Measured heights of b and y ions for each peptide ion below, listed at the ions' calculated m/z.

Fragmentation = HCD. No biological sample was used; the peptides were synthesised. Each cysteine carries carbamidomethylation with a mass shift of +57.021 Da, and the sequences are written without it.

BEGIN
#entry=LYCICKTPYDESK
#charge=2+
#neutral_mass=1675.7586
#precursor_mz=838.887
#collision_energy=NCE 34
m/e        Abund      Annotation
================================
147.11     19         y1
234.14     42         y2
363.19     12         y3
478.21     13         y4
641.28     16         y5
657.80     6          b10 2+
700.81     7          y11 2+
722.32     6          b11 2+
765.83     12         b12 2+
839.38     100        y7
1036.50    5          b8
1314.59    6          b10
1400.62    3          y11
1530.66    4          b12
END

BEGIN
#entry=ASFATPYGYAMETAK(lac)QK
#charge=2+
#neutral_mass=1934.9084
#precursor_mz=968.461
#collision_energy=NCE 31
m/e        Abund      Annotation
================================
147.11     16         y1
159.08     4          b2
275.17     19         y2
306.14     50         b3
377.18     38         b4
475.29     19         y3
478.23     27         b5
546.32     19         y4
575.28     12         b6
647.37     41         y5
681.32     1          y11 2+
729.85     25         y12 2+
738.35     1          b7
776.41     21         y6
795.37     2          b8
831.38     3          b15 2+
907.46     13         y7
978.49     36         y8
1029.47    1          b10
1141.56    18         y9
1198.58    37         y10
1361.64    14         y11
1390.60    1          b13
1458.69    100        y12
1559.74    14         y13
1630.78    1          y14
END

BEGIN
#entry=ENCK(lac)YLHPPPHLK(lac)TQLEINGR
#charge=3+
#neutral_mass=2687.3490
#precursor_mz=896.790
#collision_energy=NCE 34
m/e        Abund      Annotation
================================
175.12     33         y1
232.14     7          y2
244.09     8          b2
459.27     9          y4
588.31     16         y5
690.88     21         y11 2+
701.39     12         y6
739.41     32         y12 2+
787.94     53         y13 2+
829.45     16         y7
836.46     100        y14 2+
930.50     51         y8
1043.07    11         y17 2+
1130.62    38         y9
1243.70    28         y10
1477.81    20         y12
1574.86    14         y13
1671.92    13         y14
END

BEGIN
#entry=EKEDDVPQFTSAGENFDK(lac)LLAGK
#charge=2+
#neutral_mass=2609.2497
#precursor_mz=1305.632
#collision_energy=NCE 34
m/e        Abund      Annotation
================================
147.11     23         y1
204.13     46         y2
258.14     37         b2
275.17     100        y3
387.19     25         b3
388.26     66         y4
501.34     35         y5
502.21     44         b4
617.24     46         b5
701.46     45         y6
716.31     65         b6
816.48     17         y7
941.42     14         b8
947.98     10         y17 2+
963.55     14         y8
1077.59    18         y9
1088.49    11         b9
1263.66    51         y11
1334.70    11         y12
1421.73    25         y13
1522.77    28         y14
1533.67    6          b14
1669.84    18         y15
1894.95    56         y17
END

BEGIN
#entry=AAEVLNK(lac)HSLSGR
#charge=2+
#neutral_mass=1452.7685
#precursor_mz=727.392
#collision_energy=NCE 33
m/e        Abund      Annotation
================================
143.08     47         b2
175.12     17         y1
232.14     9          y2
272.12     100        b3
319.17     25         y3
371.19     32         b4
428.74     7          y7 2+
432.26     12         y4
484.28     9          b5
485.76     14         y8 2+
519.29     46         y5
542.30     26         y9 2+
591.83     28         y10 2+
598.32     2          b6
656.35     87         y6
656.35     87         y11 2+
691.87     6          y12 2+
798.44     7          b7
856.46     42         y7
935.49     7          b8
970.51     96         y8
1022.53    5          b9
1083.59    89         y9
1182.66    21         y10
1311.70    8          y11
END

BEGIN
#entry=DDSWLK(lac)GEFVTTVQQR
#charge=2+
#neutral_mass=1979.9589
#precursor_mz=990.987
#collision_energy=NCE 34
m/e        Abund      Annotation
================================
175.12     7          y1
231.06     4          b2
303.18     4          y2
318.09     10         b3
431.24     16         y3
502.22     1          b8 2+
504.17     7          b4
530.30     8          y4
617.26     6          b5
631.35     13         y5
732.40     32         y6
817.37     2          b6
831.47     17         y7
874.39     1          b7
978.54     29         y8
1003.44    1          b8
1107.58    12         y9
1164.60    100        y10
1364.72    47         y11
1477.80    15         y12
END

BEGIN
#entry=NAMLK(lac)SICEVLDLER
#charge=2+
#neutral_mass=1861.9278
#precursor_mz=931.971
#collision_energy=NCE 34
m/e        Abund      Annotation
================================
175.12     47         y1
186.09     39         b2
304.16     10         y2
317.13     100        b3
417.25     62         y3
430.21     14         b4
532.27     24         y4
645.36     18         y5
717.36     5          b6
744.43     24         y6
873.47     20         y7
END

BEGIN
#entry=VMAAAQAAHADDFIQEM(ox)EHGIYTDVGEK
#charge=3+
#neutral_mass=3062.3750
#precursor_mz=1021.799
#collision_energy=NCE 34
m/e        Abund      Annotation
================================
147.11     45         y1
231.12     54         b2
276.16     18         y2
302.15     69         b3
333.18     72         y3
373.19     36         b4
432.25     100        y4
444.23     19         b5
547.27     18         y5
559.78     24         y10 2+
648.32     30         y6
714.36     12         b8
811.38     52         y7
851.42     29         b9
922.46     12         b10
924.47     17         y8
981.49     58         y9
1070.46    23         b20 2+
1118.55    27         y10
1246.56    16         y22 2+
1299.58    21         b13
1412.66    16         b14
1540.72    16         b15
END

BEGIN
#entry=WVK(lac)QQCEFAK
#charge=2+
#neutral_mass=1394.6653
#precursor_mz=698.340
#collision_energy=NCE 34
m/e        Abund      Annotation
================================
147.11     100        y1
218.15     59         y2
286.15     33         b2
365.22     24         y3
486.27     28         b3
494.26     13         y4
END